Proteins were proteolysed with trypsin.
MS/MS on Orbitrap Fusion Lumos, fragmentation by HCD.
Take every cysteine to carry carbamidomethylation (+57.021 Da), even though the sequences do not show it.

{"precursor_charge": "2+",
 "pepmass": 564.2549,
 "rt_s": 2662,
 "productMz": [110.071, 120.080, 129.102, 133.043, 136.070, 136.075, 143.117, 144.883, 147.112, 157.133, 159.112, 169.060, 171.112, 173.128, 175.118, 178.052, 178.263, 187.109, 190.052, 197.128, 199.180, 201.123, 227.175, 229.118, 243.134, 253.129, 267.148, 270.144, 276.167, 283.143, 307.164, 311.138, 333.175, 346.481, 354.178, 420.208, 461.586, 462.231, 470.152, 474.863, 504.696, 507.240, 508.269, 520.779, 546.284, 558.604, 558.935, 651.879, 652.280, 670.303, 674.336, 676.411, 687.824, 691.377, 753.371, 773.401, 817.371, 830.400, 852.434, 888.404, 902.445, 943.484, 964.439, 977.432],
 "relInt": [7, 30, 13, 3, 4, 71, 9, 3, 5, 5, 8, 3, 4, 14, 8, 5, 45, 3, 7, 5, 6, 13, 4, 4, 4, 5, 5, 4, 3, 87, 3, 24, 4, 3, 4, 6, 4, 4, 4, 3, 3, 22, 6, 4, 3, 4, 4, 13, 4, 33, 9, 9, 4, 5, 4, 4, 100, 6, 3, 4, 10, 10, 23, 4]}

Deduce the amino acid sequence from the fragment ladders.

Precursor at m/z 564.2549 and 2+, hence neutral mass 1126.495 Da.

The y-ion series, read from the C-terminus, with a start of 19.018 (water plus a proton):
y1 147.112: +128.094 = K
y ion 333.175: +186.063 = possibly W, or A + D, or E + G (order not shown)
y ion 420.208: +87.033 = S
y ion 507.240: +87.032 = S
y ion 670.303: +163.063 = Y
y ion 817.371: +147.068 = F
y ion 964.439: +147.068 = F
How far from the last y ion to MH+? 163.06 = Y

These singly charged ions give only part of the sequence: YFFYSS<186.063>K.

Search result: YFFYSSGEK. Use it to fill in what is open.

GE accounts for the 186.063 gap (calc. 186.064).
Calculated mass 1126.497 Da; observed 1126.495 Da.

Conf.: confident, 99%
Fragment annotation: {"120.080": "imm(F)", "129.102": "y1-H2O", "136.075": "imm(Y)", "147.112": "y1", "283.143": "a2", "311.138": "b2", "333.175": "y3", "420.208": "y4", "507.240": "y5", "670.303": "y6", "817.371": "y7", "964.439": "y8"}